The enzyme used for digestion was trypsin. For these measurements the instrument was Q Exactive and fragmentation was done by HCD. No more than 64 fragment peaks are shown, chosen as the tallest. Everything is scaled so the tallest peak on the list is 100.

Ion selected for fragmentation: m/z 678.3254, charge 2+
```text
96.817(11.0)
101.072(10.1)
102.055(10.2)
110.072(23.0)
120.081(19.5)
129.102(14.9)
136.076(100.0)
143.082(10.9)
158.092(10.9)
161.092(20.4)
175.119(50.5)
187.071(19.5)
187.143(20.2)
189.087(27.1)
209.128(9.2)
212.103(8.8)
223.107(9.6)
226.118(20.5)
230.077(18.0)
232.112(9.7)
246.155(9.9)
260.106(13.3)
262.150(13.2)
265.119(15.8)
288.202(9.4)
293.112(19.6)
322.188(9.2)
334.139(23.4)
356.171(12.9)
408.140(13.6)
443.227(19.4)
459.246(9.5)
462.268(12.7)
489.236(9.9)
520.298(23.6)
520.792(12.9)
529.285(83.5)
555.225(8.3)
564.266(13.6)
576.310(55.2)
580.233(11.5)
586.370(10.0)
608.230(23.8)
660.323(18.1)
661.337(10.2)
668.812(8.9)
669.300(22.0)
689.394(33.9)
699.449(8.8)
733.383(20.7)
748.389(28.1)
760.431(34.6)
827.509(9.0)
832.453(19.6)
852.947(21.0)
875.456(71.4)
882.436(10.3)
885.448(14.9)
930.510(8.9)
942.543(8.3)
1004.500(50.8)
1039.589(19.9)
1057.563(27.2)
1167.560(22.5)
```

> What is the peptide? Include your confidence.
TSYEDAINSLSR [very strong]

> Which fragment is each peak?
102.055 -> imm(E) | 136.076 -> imm(Y) | 158.092 -> y1-NH3 | 161.092 -> a2 | 175.119 -> y1 | 189.087 -> b2 | 262.150 -> y2 | 334.139 -> b3-H2O | 408.140 -> internal YED | 462.268 -> y4 | 576.310 -> y5 | 689.394 -> y6 | 760.431 -> y7 | 875.456 -> y8 | 1004.500 -> y9 | 1167.560 -> y10

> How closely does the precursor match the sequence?
Theory gives m/z 678.3255; the error is then -0.2 ppm.

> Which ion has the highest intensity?
m/z 136.076 is due to imm(Y), that is, the immonium ion of tyrosine.